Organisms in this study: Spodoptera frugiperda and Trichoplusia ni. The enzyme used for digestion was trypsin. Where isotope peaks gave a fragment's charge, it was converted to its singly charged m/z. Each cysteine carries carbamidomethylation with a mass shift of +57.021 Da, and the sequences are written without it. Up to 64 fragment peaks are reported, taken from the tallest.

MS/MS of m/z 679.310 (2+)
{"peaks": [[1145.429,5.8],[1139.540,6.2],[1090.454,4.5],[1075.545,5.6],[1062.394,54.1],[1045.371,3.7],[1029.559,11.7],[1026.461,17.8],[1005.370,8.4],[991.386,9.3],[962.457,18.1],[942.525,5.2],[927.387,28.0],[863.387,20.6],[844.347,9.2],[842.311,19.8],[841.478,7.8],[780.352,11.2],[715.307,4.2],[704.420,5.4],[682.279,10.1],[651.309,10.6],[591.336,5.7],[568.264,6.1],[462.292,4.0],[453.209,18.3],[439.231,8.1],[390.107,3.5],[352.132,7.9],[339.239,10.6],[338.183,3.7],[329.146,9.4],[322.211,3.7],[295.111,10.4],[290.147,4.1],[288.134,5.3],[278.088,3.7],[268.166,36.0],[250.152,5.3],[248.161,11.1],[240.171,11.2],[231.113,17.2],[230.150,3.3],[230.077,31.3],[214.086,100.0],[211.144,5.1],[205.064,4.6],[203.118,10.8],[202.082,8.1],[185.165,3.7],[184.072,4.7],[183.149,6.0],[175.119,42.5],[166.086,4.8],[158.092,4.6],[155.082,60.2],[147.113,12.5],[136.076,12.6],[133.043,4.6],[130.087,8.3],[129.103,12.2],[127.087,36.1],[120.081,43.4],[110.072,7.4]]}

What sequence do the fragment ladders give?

The precursor ion (m/z 679.310, charge 2+) has a neutral mass of 1356.605 Da.

Beginning at water plus a proton (19.018), read the y ions from the C-terminus:
y1 175.119: +156.101 = R
y2 338.183: +163.064 = Y
y3 439.231: +101.048 = T
y5 715.307: +276.076 = a gap consistent with E + M(+15.99)
y6 844.347: +129.040 = E
y7 991.386: +147.039 = M(+15.99)
y8 1090.454: +99.068 = V
Subtracting the last y ion from MH+: 267.16 = a stretch that the mass alone does not identify

b-ion ladder, read starting at the N-terminus, from a single proton (1.007):
b2 155.082: +154.075 = a gap consistent with G + P
b3 268.166: +113.084 = L/I

Putting the steps together: [154.075]LVM(+15.99)E[276.076]TYR. This is not a full sequence. Leu and Ile weigh the same, so both are written L.

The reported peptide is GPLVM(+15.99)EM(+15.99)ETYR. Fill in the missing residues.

- GP: calculated 154.074, observed 154.075
- M(+15.99)E: calculated 276.078, observed 276.076
Calculated mass 1356.605 Da; observed 1356.605 Da.

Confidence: firm
Peaks accounted for: 175.119 -> y1 | 338.183 -> y2 | 439.231 -> y3 | 715.307 -> y5 | 844.347 -> y6 | 991.386 -> y7 | 1090.454 -> y8 | 155.082 -> b2 | 268.166 -> b3 | 158.092 -> y1-NH3 | 651.309 -> y5-CH4SO | 780.352 -> y6-CH4SO | 927.387 -> y7-CH4SO | 1026.461 -> y8-CH4SO | 1139.540 -> y9-CH4SO | 250.152 -> b3-H2O | 127.087 -> a2 | 240.171 -> a3 | 136.076 -> imm Y